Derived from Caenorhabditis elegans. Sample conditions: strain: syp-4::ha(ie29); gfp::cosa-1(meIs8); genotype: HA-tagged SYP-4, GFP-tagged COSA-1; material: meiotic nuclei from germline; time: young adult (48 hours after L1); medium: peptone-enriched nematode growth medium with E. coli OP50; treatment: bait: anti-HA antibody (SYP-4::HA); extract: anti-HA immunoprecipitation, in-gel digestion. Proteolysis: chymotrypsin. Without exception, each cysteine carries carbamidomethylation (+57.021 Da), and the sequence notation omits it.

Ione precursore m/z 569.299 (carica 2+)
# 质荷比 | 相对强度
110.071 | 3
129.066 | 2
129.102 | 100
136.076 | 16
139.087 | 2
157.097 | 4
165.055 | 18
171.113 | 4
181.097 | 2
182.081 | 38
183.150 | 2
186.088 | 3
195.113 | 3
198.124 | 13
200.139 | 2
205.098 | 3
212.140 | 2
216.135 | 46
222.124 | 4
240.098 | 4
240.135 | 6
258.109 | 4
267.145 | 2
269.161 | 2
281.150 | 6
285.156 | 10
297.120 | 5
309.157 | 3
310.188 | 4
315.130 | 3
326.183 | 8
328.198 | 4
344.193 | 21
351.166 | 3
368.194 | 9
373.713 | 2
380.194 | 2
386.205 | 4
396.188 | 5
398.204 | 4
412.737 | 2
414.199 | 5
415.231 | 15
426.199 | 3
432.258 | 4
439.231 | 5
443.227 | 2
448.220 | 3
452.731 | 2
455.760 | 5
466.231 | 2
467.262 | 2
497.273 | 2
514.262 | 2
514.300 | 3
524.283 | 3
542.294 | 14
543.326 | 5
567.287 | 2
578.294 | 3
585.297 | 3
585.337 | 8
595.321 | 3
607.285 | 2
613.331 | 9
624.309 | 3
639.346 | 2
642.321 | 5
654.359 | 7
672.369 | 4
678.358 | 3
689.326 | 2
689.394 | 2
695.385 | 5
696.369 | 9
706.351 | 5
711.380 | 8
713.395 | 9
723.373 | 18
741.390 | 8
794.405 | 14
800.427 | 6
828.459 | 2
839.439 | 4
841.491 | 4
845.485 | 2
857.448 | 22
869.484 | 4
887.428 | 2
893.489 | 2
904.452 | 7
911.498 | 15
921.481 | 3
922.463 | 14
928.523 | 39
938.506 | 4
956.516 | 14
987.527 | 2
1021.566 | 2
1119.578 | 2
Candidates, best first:
1. SKQAKEQGVY | 0.99
Modifications: none
Calculated monoisotopic mass: 1136.5826 Da
Organism: Caenorhabditis elegans
Precursor neutral mass: 1136.583 Da
Stretches of unproven order: S1-K2
Explained peaks:
y(1): 182.081
y(2): 281.150
y(4): 466.231
y(6): 723.373
y(7): 794.405
y(8): 922.463
b(2): 216.135
b(3): 344.193
b(4): 415.231
b(5): 543.326
b(6): 672.369
b(7): 800.427
b(8): 857.448
b(9): 956.516
y(4)-H2O: 448.220
y(8)-H2O: 904.452
y(8)-H2O 2+: 452.731
b(2)-H2O: 198.124
b(3)-H2O: 326.183
b(4)-NH3: 398.204
b(6)-H2O: 654.359
b(8)-H2O: 839.439
b(9)-H2O: 938.506
a(9): 928.523
int. QGV: 285.156
int. EQG-H2O: 297.120
int. EQG: 315.130
int. KQA: 328.198
int. KEQ-H2O: 368.194
int. KEQ: 386.205
int. EQGV: 414.199
int. KEQG: 443.227
immonium Y: 136.076